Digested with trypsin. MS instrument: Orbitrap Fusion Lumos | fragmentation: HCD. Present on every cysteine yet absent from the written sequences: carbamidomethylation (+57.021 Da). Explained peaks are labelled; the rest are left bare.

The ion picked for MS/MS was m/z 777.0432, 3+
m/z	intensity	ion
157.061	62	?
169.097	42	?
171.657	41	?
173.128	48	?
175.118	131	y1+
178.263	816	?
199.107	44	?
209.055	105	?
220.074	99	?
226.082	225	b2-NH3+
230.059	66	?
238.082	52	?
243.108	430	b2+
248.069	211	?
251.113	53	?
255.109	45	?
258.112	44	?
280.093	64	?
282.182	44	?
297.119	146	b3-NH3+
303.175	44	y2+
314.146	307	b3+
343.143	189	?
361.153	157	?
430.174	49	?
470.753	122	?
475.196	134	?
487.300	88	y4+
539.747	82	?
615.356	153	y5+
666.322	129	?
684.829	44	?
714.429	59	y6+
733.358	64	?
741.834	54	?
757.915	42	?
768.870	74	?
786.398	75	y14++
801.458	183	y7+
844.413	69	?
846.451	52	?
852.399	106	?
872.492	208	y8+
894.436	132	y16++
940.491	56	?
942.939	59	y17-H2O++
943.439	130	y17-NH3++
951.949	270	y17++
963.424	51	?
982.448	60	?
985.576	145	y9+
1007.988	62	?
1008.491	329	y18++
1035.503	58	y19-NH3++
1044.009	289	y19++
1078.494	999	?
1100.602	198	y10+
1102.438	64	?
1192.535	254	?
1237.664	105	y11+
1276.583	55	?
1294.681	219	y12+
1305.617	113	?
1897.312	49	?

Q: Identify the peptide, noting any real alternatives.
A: NQALN[Deamidated]TDNYGHDLASVQALQR [98%]

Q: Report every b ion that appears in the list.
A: b2 and b3.